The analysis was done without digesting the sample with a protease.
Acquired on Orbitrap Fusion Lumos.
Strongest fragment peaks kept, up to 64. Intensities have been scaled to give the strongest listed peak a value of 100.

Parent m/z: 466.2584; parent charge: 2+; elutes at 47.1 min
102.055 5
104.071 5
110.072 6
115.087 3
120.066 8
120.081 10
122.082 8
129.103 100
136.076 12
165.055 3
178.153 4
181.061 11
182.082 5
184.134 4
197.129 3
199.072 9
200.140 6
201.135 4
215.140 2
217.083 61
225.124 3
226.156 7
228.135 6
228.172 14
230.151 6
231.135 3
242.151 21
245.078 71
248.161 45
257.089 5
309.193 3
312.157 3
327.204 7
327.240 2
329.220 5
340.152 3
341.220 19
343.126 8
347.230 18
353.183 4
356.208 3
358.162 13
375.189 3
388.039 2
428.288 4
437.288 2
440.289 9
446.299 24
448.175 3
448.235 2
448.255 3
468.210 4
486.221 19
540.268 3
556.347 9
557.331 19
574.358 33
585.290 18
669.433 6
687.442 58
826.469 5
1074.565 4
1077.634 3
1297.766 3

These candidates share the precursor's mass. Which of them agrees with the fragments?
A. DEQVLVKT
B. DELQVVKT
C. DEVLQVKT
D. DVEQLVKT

B, peptide DELQVVKT. b and y ions with a match: 6 for A, 10 for B, 6 for C and 4 for D.

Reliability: near certain, 99%
Fragment ions: {"b2": 245.078, "a2": 217.083, "y6": 687.442, "y2": 248.161, "y5": 574.358, "y4": 446.299, "int(LQ)": 242.151, "y5-NH3": 557.331, "int(LQV)": 341.220, "b4": 486.221, "b5": 585.290, "y3": 347.230, "int(VK)": 228.172, "b3": 358.162, "y5-H2O": 556.347, "int(LQVV)": 440.289, "y1": 120.066, "int(QVV)": 327.204, "int(QV)": 228.135, "y6-H2O": 669.433, "int(QV-CO)": 200.140, "y2-H2O": 230.151, "y3-H2O": 329.220, "y1-H2O": 102.055, "y4-H2O": 428.288, "b4-H2O": 468.210, "y2-NH3": 231.135, "b3-H2O": 340.152, "y4-NH3 2+": 215.140, "int(VVK)": 327.240}